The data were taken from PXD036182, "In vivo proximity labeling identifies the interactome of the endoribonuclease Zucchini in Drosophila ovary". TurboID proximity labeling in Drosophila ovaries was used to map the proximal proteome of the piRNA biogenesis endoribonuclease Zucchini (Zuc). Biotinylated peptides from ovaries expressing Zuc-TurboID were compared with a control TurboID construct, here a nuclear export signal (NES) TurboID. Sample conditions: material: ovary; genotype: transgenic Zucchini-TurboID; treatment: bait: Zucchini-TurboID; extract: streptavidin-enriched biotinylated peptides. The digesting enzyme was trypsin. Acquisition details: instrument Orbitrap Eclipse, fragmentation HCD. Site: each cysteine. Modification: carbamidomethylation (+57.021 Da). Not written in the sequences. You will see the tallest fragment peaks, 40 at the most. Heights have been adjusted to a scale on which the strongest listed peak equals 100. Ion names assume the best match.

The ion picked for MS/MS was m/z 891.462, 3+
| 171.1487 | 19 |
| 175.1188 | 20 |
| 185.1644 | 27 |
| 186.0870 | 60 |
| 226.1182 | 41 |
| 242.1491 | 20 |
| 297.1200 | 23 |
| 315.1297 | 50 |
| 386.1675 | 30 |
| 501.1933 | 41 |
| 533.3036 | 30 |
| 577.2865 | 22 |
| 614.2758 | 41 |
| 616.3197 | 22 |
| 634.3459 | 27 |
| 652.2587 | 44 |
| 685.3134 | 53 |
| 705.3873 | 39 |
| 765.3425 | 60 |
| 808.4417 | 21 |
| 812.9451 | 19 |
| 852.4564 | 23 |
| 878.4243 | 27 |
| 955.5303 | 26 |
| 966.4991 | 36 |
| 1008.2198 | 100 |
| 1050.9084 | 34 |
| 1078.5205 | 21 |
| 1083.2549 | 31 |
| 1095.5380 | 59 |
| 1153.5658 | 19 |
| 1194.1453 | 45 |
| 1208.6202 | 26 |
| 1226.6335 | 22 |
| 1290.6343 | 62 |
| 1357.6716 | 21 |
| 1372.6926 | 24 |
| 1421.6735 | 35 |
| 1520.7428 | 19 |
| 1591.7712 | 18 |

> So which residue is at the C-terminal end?
It is lysine (K).

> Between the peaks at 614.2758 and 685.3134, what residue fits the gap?
The separation is 71.0376, consistent with alanine (A) at residue mass 71.0371.

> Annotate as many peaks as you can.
[(652.2587, "y5"), (765.3425, "y6"), (878.4243, "y7"), (1290.6343, "y11"), (1421.6735, "y12"), (1520.7428, "y13"), (1591.7712, "y14"), (315.1297, "b3"), (386.1675, "b4"), (501.1933, "b5"), (614.2758, "b6"), (685.3134, "b7"), (1226.6335, "y11-CH4SO"), (1357.6716, "y12-CH4SO"), (297.1200, "b3-H2O"), (242.1491, "internal GLA")]

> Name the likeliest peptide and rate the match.
(ac)-SGQADIALIGLAVMGQNLILNM(ox)DEK
Reliability: near certain

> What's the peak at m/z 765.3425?
Peak at m/z 765.3425, assigned y6: the last 6 residues (LNMDEK), charge 1+.

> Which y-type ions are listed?
y5, y6, y7, y11, y12, y13 and y14.

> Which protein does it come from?
6-phosphogluconate dehydrogenase, decarboxylating (Pgd, P41572), residues 2 to 26.